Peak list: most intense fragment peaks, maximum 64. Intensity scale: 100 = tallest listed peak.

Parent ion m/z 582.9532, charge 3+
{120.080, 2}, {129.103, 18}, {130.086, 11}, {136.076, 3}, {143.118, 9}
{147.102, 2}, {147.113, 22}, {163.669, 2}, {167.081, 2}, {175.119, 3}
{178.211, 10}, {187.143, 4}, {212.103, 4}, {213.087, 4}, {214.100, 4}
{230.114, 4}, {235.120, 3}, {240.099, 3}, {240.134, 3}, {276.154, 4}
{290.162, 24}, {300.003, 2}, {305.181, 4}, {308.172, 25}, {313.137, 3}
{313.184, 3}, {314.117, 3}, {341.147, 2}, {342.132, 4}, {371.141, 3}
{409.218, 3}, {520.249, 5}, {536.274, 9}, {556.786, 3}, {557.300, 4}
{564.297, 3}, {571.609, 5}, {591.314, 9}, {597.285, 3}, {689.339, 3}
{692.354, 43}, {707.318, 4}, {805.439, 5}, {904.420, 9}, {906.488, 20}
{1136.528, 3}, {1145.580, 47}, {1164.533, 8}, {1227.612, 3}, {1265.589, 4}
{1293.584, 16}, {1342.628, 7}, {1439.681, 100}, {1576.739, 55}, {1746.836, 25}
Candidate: GIHPDDSFSRVPYEK
Probability: 0.99
Chemical formula: C78H115N21O25 | Precursor mass error: +0.3 ppm | Explained intensity: 57% | Bond coverage: 8 of 14 | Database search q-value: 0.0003 | Protein's organism: Trichoplusia ni
Peak labels:
- y12, 1439.681
- y13, 1576.739
- b3, 308.172
- prec, 1746.836
- b3-H2O, 290.162
- y1, 147.113
- y1-H2O, 129.103
- y1-NH3, 130.086
- y4, 536.274
- a2, 143.118
- y11, 1342.628
- b5, 520.249
- y2, 276.154
- int(PD), 213.087
- y10, 1227.612
- Imm-Y, 136.076
- y9++, 556.786
- b11-H2O++, 597.285
- int(HP), 235.120
- Imm-F, 120.080

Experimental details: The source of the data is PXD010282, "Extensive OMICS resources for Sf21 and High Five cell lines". The study's record names Spodoptera frugiperda and Trichoplusia ni. Experimental condition: strain: High Five; material: cells; extract: tryptic peptides, high pH reversed-phase prefractionated; method: MaxQuant Andromeda peak list, HCD FTMS. The digestion used trypsin. Fragment m/z values are singly charged equivalents where a charge could be assigned, and as recorded otherwise.